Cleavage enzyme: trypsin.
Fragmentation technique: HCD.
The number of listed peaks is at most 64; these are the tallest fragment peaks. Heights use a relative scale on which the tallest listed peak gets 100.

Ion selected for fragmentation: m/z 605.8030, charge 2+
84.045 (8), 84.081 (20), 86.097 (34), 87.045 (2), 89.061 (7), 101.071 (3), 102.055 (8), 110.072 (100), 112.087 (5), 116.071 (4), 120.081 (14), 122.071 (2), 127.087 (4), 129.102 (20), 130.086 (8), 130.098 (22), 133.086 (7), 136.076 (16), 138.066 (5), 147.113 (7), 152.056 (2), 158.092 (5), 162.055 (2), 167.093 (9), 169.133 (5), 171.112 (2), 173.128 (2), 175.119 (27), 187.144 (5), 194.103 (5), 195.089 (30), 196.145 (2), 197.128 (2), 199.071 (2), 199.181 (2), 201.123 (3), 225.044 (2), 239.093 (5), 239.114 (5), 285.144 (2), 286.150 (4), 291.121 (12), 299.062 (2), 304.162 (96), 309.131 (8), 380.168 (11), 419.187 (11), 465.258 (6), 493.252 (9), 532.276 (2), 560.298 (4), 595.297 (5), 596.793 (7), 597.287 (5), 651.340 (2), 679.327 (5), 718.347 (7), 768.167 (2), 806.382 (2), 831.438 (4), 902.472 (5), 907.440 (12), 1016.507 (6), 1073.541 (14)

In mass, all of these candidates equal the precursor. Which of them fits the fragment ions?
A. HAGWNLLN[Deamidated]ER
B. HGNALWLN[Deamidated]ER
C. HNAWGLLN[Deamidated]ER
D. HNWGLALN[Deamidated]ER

Answer: B

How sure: firm
Explained peaks: 84.045 -> imm(E-H2O); 86.097 -> imm(L/I); 102.055 -> imm(E); 110.072 -> imm(H); 112.087 -> imm(R-NH3); 158.092 -> y1-NH3; 167.093 -> a2; 175.119 -> y1; 195.089 -> b2; 286.150 -> y2-H2O; 291.121 -> b3-H2O; 304.162 -> y2; 309.131 -> b3; 380.168 -> b4; 419.187 -> y3; 465.258 -> a5; 493.252 -> b5; 532.276 -> y4; 596.793 -> prec-H2O^2; 597.287 -> prec-NH3^2; 651.340 -> a6; 679.327 -> b6; 718.347 -> y5; 831.438 -> y6; 902.472 -> y7; 907.440 -> b8; 1016.507 -> y8; 1073.541 -> y9